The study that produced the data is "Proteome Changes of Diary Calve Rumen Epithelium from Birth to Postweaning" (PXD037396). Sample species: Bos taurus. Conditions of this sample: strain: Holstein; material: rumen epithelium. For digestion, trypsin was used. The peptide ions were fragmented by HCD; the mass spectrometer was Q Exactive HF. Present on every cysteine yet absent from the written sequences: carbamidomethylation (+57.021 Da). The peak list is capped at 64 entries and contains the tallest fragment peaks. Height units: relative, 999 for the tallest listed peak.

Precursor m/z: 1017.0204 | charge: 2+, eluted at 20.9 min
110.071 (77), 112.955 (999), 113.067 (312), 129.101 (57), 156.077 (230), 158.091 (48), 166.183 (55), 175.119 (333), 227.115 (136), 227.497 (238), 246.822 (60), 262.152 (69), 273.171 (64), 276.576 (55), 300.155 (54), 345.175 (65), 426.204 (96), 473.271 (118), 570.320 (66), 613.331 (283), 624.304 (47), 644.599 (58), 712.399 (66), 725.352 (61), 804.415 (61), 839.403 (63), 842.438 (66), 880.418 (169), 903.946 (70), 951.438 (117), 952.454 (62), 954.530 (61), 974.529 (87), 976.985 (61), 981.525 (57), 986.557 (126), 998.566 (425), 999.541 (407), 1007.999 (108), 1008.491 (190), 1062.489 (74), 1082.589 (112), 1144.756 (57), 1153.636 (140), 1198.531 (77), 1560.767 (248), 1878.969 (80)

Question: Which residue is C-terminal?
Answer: Residue: histidine (H).

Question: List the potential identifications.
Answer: KTDKPAAELQAPEEVAQAH
Match confidence: secure, 99%
Lower-ranked matches: none

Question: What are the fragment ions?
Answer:
y1	156.077
y2	227.115
y4	426.204
y8	880.418
y9	951.438
y15	1560.767
b3	345.175
b4	473.271
b5	570.320
b7	712.399
b9	954.530
b10	1082.589
b11	1153.636
b15++	804.415
y10-NH3	1062.489
precursor-H2O++	1007.999
precursor-NH3++	1008.491
int(EVA)	300.155
immonium H	110.071

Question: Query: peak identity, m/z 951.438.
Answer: The m/z 951.438 peak is y9, meaning the last 9 residues (APEEVAQAH), charge 1+.

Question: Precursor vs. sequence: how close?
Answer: The m/z should be 1017.0185 in theory, so the error is +1.8 ppm.

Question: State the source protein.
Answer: Pyridoxal phosphate homeostasis protein (PLPBP, Q3T0G5), residues 255 to 273.